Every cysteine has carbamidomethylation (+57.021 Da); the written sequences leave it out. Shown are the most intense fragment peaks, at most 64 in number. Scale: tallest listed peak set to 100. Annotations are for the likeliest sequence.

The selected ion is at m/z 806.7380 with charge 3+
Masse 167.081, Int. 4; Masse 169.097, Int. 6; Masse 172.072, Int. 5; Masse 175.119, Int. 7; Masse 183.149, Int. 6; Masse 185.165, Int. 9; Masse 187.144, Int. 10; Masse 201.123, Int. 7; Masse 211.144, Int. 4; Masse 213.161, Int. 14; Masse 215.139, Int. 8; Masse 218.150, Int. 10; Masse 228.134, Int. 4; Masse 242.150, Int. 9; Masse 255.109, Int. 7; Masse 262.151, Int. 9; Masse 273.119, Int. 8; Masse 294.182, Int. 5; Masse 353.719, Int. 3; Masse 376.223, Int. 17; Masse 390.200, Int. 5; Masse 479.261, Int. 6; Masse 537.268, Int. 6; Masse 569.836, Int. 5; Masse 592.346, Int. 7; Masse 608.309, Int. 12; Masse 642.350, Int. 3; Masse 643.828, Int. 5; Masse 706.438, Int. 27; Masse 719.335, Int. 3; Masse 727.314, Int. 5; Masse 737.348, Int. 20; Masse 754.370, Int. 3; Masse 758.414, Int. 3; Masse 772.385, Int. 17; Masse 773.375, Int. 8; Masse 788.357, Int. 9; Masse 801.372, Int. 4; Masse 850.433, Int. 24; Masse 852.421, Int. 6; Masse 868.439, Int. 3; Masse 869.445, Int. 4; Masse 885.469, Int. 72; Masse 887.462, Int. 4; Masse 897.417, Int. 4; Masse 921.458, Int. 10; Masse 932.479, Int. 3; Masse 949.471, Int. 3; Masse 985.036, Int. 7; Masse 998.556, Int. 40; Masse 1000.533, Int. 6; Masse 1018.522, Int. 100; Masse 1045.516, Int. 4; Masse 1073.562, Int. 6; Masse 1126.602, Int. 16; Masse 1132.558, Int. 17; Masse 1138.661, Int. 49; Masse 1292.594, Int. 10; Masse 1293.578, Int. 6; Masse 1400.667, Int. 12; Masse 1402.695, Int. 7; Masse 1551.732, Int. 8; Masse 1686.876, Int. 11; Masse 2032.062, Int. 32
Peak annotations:
y2	218.150
y4	390.200
y5	537.268
y6	608.309
y7	737.348
y8	850.433
y9	921.458
y10	1018.522
y11	1132.558
y12	1292.594
b7	772.385
b8	885.469
b9	998.556
b10	1126.602
b11 2+	643.828
b12	1400.667
y2-NH3	201.123
y7-H2O	719.335
b2-NH3	169.097
b7-H2O	754.370
b8-NH3	868.439
b14-NH3	1551.732
b17-H2O 2+	932.479
int. TL-CO	187.144
int. TL	215.139
int. QI	242.150
Possible peptides:
  KGTLEDQIIQCNPALEAFGN[Deamidated]AK (0.98)
Formula: C104H168N28O36S | Monoisotopic mass: 2417.1897 Da | Precursor error: +1.0 ppm | Matched intensity: 57% | Bonds covered: 13 of 21 | Precursor neutral mass: 2417.192 Da

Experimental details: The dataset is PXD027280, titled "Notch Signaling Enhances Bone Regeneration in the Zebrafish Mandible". The analysed material came from Danio rerio. Experimental condition: material: regenerating mandible tissue. Digestion enzyme: trypsin. The mass spectrometer used for acquisition was Q Exactive HF. The peak lists were processed by MaxQuant, which moves fragments of known charge to their 1+ m/z.